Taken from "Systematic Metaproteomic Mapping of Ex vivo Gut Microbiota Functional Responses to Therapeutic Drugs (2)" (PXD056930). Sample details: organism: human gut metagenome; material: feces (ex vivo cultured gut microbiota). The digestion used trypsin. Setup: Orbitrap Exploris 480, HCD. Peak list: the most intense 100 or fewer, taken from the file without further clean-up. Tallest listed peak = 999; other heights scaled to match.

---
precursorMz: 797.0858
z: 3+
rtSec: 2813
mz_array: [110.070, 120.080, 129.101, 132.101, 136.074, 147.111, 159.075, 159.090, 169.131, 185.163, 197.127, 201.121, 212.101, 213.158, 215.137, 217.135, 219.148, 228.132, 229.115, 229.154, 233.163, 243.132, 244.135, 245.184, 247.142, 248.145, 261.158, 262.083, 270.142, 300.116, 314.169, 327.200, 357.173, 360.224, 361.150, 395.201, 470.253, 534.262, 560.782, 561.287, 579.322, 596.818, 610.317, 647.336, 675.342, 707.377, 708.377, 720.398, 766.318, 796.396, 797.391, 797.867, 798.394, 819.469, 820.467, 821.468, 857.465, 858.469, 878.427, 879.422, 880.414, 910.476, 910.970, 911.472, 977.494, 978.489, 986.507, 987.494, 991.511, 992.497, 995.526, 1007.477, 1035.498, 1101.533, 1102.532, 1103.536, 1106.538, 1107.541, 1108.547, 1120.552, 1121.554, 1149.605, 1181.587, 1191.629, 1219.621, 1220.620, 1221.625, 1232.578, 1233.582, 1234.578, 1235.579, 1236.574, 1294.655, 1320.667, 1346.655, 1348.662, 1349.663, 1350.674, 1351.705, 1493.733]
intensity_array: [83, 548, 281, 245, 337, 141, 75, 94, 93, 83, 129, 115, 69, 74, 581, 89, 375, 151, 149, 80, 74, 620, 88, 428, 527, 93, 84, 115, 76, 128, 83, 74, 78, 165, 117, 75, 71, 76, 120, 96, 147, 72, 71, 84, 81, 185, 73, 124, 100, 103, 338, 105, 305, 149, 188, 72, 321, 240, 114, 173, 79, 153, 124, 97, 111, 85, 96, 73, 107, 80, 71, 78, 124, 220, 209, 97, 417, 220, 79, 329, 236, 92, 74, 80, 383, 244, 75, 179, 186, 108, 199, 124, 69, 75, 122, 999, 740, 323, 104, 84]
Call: GGPSTGLPTKSEQTDLLQALYGR
Match confidence: 90%
Modifications: none
Chemical formula: C103H169N29O36
Matched intensity: 11%
Cleavages seen: 9 of 22
Observed mass: 2388.236 Da
Stretches of unproven order: G1-P3, S4-T5, G6-L7, P8-K10, S11-Q13, T14-L16, A19-L20, Y21-R23
Marked peaks:
mz,ion
395.201,y3
579.322,y5
707.377,y6
820.467,y7
1149.605,y10
1493.733,y13
910.476,y16++
995.526,y18++
212.101,b3
986.507,y18-H2O++
136.074,imm. Y
708.377,y6 isotope
821.468,y7 isotope
910.970,y16++ isotope
911.472,y16++ 2nd isotope